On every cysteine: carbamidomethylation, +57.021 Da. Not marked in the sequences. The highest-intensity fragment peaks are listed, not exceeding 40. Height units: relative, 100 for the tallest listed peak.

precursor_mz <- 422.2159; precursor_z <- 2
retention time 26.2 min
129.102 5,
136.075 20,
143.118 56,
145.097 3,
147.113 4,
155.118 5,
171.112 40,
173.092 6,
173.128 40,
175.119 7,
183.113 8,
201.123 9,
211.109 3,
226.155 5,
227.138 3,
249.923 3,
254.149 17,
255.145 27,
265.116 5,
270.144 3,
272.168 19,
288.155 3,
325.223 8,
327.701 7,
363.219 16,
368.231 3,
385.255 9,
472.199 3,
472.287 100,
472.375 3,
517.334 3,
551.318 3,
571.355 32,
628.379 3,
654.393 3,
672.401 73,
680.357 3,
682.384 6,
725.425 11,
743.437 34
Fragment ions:
y(1) +K	147.113
y(5)	551.318
y(6) +E	680.357
y(1)-H2O	129.102
a(2)	265.116
imm(Y)	136.075
Putative peptide: YEFSGLK
Confidence: high, 90%
Modified residues: none
Monoisotopic mass: 842.4174 Da
Precursor error: -0.2 ppm
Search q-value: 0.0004
Neutral mass: 842.417 Da

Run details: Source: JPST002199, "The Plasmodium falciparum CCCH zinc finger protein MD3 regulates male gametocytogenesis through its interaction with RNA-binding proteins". The sample: organism: Plasmodium falciparum. The protease here was trypsin. Fragmentation type: HCD.